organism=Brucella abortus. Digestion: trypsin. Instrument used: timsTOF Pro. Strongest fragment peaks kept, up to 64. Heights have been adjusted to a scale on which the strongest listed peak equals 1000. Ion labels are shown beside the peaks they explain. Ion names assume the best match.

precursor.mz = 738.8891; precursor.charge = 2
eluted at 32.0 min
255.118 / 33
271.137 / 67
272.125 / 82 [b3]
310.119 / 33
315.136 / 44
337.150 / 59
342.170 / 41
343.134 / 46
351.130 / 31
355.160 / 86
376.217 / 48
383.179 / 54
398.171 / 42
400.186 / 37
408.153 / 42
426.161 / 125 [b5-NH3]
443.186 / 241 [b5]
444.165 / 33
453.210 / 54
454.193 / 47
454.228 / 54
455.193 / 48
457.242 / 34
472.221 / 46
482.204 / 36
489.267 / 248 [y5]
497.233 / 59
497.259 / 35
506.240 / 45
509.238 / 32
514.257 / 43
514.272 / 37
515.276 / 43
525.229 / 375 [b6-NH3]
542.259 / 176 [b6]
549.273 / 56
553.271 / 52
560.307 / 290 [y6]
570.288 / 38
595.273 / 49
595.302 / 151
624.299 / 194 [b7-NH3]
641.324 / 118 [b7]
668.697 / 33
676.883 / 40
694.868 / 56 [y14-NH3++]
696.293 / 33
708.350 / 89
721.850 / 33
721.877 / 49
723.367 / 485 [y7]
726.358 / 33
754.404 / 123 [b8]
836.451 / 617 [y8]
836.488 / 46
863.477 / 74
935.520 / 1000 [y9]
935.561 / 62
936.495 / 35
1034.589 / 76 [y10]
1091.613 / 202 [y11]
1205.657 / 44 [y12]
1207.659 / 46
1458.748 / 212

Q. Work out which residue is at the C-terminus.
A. The residue is lysine (K).

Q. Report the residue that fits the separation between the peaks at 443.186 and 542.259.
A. The residue mass of valine (V) is 99.068, which matches the gap of 99.073.

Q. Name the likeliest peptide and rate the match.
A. AAENGVVIYAGDGLK (0.99)

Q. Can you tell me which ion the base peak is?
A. The peak at m/z 935.520 is the ion y9, which here means the last 9 residues (VIYAGDGLK), charge 1+.

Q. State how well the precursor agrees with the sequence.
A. The m/z should be 738.8883 in theory, so the error is +1.1 ppm.